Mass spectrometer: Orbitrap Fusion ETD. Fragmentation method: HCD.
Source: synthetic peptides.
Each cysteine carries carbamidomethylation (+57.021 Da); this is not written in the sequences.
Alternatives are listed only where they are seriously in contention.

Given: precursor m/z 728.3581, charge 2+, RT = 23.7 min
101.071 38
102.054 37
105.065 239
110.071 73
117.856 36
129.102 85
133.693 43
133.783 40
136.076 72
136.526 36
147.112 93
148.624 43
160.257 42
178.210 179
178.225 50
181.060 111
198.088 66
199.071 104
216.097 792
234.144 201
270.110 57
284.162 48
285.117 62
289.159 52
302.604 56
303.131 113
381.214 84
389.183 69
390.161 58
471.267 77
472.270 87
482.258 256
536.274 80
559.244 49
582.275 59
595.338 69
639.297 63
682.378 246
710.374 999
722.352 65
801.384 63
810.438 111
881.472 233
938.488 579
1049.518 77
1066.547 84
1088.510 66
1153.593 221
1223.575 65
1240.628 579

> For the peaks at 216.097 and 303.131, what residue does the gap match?
The separation is 87.034, consistent with serine (S) at residue mass 87.032.

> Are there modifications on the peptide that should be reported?
None to report.

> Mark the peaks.
101.071 imm Q, 129.102 y1-H2O, 147.112 y1, 198.088 b2-H2O, 199.071 b2-NH3, 216.097 b2, 234.144 y2, 285.117 b3-H2O, 303.131 b3, 381.214 y3, 390.161 b4, 482.258 y4, 595.338 y5, 682.378 y6, 810.438 y7, 881.472 y8, 938.488 y9, 1049.518 y10-NH3, 1066.547 y10, 1153.593 y11, 1223.575 y12-NH3, 1240.628 y12

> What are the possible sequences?
SQSSQGAQSLTFSK - high

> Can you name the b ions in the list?
b2, b3 and b4.